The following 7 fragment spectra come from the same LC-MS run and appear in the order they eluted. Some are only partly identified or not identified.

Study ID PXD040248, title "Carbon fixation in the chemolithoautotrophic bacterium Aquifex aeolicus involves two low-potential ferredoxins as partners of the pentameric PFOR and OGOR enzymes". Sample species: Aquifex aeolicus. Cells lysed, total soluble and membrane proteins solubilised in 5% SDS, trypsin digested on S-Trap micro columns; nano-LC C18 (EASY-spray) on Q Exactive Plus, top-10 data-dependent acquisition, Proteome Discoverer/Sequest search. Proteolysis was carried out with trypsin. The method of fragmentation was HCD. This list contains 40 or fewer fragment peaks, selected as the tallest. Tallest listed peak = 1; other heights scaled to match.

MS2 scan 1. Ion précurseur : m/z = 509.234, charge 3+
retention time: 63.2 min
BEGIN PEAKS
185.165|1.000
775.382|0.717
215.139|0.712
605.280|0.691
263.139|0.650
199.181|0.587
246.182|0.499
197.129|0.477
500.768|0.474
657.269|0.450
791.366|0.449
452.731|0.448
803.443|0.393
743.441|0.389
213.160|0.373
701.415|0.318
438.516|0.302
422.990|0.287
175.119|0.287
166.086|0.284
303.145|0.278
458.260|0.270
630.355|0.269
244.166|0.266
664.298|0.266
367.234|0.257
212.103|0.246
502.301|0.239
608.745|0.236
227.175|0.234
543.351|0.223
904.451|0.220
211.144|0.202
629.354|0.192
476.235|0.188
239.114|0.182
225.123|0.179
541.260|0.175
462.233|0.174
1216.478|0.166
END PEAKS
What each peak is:
166.086	y1+ +F
303.145	y2+ +H
1216.478	y11+
608.745	y11++
657.269	y12++ +P
438.516	y12+++
213.160	b2+ +VL
185.165	a2+
Candidates:
1) VLPNDNGSGMHTHF (85%)

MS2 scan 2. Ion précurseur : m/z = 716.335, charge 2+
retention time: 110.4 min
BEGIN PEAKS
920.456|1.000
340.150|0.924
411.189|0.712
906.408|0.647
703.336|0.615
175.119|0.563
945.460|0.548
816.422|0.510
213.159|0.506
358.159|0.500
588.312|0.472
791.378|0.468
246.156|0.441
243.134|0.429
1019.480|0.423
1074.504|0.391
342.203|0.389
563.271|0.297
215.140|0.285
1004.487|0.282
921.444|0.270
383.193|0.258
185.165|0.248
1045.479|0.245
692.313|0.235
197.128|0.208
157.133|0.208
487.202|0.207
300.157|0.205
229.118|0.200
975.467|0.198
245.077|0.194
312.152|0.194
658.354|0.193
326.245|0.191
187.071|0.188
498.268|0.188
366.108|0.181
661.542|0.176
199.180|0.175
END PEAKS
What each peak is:
175.119	y1+ +R
588.312	y5+
703.336	y6+ +D
816.422	y7+ +I
945.460	y8+ +E
1074.504	y9+ +E
245.077	b2+ +[Formyl]-SE
358.159	b3+ +L
487.202	b4+ +E
340.150	b3-H2O+
300.157	int(IDA)
Candidates:
1) [Formyl]-SELEEIDANEVR (85%)

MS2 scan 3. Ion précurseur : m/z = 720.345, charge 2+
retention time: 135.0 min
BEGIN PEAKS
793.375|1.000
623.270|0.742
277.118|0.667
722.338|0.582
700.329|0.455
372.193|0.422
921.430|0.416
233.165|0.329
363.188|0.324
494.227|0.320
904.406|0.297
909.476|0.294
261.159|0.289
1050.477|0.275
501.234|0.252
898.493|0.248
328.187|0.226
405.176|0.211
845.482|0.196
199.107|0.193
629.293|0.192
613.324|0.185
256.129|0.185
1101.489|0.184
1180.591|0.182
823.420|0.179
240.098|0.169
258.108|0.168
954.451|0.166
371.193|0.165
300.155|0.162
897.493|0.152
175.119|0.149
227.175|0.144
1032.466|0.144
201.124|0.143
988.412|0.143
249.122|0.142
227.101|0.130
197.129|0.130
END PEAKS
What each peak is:
363.188	y3+ +SEK
494.227	y4+ +M
623.270	y5+ +E
722.338	y6+ +V
793.375	y7+ +A
921.430	y8+ +Q
1050.477	y9+ +E
904.406	y8-NH3+
1032.466	y9-H2O+
372.193	b3-NH3+
501.234	b4-NH3+
629.293	b5-NH3+
700.329	b6-NH3+
233.165	int(LF-CO)
240.098	int(EQ-H2O)
249.122	int(FE-CO)
258.108	int(EQ)
261.159	int(LF)
277.118	int(FE)
300.155	int(AVE)
405.176	int(FEQ)
Candidates:
1) QLFEQAVEMSEK isolated at M+1 (65%)
2) Q[Deamidated]LFEQAVEMSEK (20%)
The extra dalton could be deamidation or an isotope peak.

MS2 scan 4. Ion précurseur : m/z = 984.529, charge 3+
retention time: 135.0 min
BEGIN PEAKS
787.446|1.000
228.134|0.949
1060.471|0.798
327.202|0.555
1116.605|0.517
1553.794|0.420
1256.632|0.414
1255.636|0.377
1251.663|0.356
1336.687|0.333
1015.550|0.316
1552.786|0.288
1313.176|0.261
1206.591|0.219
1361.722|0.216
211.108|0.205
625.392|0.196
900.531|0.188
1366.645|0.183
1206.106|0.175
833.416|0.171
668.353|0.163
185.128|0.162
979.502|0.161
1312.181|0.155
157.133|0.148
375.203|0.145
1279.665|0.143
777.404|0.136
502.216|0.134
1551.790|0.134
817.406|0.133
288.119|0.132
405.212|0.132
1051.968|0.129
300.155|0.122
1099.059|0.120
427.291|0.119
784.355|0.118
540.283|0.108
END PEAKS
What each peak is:
1251.663	y10+
1206.106	y21++
1255.636	y22++ +V
1312.181	y23++ +I
1361.722	y24++ +V
228.134	b2+ +VQ
327.202	b3+ +V
211.108	b2-NH3+
1336.687	b24-H2O++
375.203	int(IFN)
Candidates:
1) VQVIVN[Deamidated]TTSVGLKDKDPEIFNYDLIK isolated at M+2 (60%)

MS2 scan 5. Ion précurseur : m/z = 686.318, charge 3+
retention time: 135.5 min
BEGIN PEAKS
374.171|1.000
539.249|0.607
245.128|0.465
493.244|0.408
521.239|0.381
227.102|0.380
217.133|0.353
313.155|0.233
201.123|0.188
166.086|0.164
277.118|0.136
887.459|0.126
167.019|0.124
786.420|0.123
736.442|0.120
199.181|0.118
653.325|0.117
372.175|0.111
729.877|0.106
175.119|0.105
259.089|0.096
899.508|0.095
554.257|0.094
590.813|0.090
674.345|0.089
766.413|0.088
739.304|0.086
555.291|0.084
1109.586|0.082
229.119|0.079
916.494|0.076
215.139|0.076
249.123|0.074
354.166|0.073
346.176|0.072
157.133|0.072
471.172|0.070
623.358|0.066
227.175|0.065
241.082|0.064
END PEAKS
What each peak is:
175.119	y1+ +R
554.257	y4+ +YTD
653.325	y5+ +V
766.413	y6+ +L
739.304	b6+
374.171	y3-NH3+
Candidates:
1) [Formyl]-LAEHEMYNQFLVYTDR (35%)

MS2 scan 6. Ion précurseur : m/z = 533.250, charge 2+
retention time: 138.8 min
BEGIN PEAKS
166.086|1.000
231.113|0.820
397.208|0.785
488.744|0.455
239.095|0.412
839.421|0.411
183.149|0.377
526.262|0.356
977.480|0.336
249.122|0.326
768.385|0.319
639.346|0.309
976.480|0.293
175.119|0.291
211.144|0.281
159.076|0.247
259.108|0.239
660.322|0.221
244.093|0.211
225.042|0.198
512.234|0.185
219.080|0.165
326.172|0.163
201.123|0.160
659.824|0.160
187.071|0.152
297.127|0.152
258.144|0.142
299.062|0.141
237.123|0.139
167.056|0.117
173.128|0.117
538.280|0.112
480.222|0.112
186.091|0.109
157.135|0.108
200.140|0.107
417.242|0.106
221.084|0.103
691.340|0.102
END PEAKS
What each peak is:
166.086	y1+ +F
297.127	y2+ +M
159.076	b2+ +SA
258.144	b3+ +V
Candidates:
1) SAVDPIADMF (55%)

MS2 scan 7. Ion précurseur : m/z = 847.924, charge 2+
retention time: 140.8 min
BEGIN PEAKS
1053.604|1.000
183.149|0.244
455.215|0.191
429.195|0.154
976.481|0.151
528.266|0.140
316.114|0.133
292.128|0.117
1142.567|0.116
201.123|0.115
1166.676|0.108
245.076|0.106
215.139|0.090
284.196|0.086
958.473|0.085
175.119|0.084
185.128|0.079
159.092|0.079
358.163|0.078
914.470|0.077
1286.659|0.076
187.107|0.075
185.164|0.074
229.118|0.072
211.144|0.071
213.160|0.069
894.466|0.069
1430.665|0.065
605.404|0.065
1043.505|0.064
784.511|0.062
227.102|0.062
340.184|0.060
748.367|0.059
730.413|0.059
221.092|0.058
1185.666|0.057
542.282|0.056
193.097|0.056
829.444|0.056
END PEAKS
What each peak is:
229.118	b2+ +EV
829.444	b7+
976.481	b8+ +M[Oxidation]
1430.665	b12+
455.215	b4-NH3+
958.473	b8-H2O+
528.266	b9-H2O++
201.123	a2+
Candidates:
1) EVDKPFLM[Oxidation]PIEDVF (65%)